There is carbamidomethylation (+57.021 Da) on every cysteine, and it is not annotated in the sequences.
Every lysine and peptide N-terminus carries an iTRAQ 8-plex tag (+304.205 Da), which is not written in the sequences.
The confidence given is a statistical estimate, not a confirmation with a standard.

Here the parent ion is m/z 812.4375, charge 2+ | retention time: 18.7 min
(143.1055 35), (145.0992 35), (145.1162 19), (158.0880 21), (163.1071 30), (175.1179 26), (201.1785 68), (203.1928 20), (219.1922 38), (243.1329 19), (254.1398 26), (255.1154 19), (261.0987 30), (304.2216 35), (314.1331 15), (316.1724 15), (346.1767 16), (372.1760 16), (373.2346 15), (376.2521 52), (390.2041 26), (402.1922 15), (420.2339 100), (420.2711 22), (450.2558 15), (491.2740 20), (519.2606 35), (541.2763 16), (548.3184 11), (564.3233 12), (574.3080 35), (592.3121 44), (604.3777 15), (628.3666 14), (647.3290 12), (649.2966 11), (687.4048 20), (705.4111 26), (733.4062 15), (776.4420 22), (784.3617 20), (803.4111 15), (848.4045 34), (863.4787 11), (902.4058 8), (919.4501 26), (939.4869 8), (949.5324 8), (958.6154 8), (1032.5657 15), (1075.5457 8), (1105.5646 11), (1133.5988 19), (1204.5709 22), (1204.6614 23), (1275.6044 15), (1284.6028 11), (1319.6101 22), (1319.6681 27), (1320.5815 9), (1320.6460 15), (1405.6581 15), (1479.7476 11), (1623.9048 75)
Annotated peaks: 175.1179 is y1, 390.2041 is y3, 519.2606 is y4, 848.4045 is y7, 919.4501 is y8, 1133.5988 is y10, 420.2339 is b1, 491.2740 is b2, 705.4111 is b4, 776.4420 is b5, 863.4787 is b6, 902.4058 is y8-NH3, 574.3080 is b3-H2O, 687.4048 is b4-H2O, 564.3233 is a3, 803.4111 is prec-H2O^2+, 372.1760 is int. LEE
Proposed sequence: DATIASLEETNR (0.99)
PTMs: only the fixed ones
Chemical formula: C60[13C]7H114N19[15N]O26
Calculated mass: 1622.8418 Da
Error: +11.5 ppm
Matched intensity: 31%
Backbone bonds with an ion: 8 of 11
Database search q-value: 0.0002
Protein: Rho-associated protein kinase 2 (Rock2, Q62868)
Species: Rattus norvegicus
Observed mass: 1622.860 Da

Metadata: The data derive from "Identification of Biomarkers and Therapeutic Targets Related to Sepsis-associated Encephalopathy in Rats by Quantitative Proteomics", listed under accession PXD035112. Species sampled: Rattus norvegicus. Whole brains (3 pooled per tube) lysed in SDS buffer, reduced, alkylated, trypsin digested, iTRAQ 8-plex labelled, high-pH reversed-phase fractionated into 12 fractions, nano-LC C18 with data-dependent acquisition on a TripleTOF 5600. Conditions of this sample: strain: Sprague-Dawley; material: whole brain tissue; time: 24 h after surgery; mixed groups: cecal ligation and puncture sepsis and sham surgery. The protease used was trypsin. Instrument used: TripleTOF 5600.